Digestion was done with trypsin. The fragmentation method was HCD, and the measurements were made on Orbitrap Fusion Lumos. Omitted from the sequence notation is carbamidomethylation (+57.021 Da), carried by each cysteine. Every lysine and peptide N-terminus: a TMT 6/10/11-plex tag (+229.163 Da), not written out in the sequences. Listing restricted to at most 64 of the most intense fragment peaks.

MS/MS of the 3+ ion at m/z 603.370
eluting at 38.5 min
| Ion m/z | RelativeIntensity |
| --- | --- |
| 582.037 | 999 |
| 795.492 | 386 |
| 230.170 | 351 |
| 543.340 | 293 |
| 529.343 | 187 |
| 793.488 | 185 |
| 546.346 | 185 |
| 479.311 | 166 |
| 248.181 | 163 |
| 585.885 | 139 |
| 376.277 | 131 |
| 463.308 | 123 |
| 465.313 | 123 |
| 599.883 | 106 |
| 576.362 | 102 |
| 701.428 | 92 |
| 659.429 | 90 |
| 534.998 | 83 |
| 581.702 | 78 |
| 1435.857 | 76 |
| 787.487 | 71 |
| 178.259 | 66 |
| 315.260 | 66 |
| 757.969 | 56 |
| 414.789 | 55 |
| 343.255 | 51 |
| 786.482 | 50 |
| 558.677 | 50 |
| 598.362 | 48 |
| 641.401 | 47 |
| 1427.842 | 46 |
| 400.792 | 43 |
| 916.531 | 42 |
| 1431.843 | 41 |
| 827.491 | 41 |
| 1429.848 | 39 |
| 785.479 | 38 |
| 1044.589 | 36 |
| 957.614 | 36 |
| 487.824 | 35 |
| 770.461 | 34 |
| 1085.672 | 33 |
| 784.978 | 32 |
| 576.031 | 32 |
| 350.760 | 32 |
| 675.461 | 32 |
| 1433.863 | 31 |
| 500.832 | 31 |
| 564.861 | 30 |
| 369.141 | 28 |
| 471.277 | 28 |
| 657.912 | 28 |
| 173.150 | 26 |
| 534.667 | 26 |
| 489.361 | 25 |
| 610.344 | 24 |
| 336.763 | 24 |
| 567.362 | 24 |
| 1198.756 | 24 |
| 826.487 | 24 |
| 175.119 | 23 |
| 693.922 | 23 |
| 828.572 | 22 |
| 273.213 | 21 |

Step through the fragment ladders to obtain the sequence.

Neutral precursor mass: 1807.088 Da, from m/z 603.370 at charge 3+.

In the y series, reading runs from the C-terminus and begins at water plus a proton (19.018):
y1 376.277: +357.259 = K(+229.16)
y2 463.308: +87.031 = S
y3 610.344: +147.036 = M(+15.99)
Remainder from the last y ion to MH+: 1197.75 = a gap that this step does not resolve

Series: b; read from: N-terminus; start: a proton (1.007):
b1 343.255: +342.248 = L/I with the terminal +229.16
b3 828.572: +485.317 = a gap, perhaps K(+229.16) + Q
b4 957.614: +129.042 = E
b5 1085.672: +128.058 = Q
b6 1198.756: +113.084 = L/I
The whole peptide (MH+ - H2O) lies 591.33 above the last b ion, matching a gap that this step does not resolve

Putting the steps together: L(485.317 Da)EQLM(+15.99)SK. This is not a full sequence. Any L could be I.

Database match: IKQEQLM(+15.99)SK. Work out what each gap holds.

Gap 485.317 -> K(+229.16)Q (485.316)
Whole peptide: calculated 1807.085 Da, measured 1807.088.

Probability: 99%
Matched peaks: 376.277 -> y1 | 463.308 -> y2 | 610.344 -> y3 | 343.255 -> b1 | 350.760 -> b2++ | 828.572 -> b3 | 414.789 -> b3++ | 957.614 -> b4 | 479.311 -> b4++ | 1085.672 -> b5 | 543.340 -> b5++ | 1198.756 -> b6 | 599.883 -> b6++ | 546.346 -> y3-CH4SO | 659.429 -> y4-CH4SO | 787.487 -> y5-CH4SO | 916.531 -> y6-CH4SO | 1044.589 -> y7-CH4SO | 315.260 -> a1 | 582.037 -> p-CH4SO+++ | 230.170 -> intact tag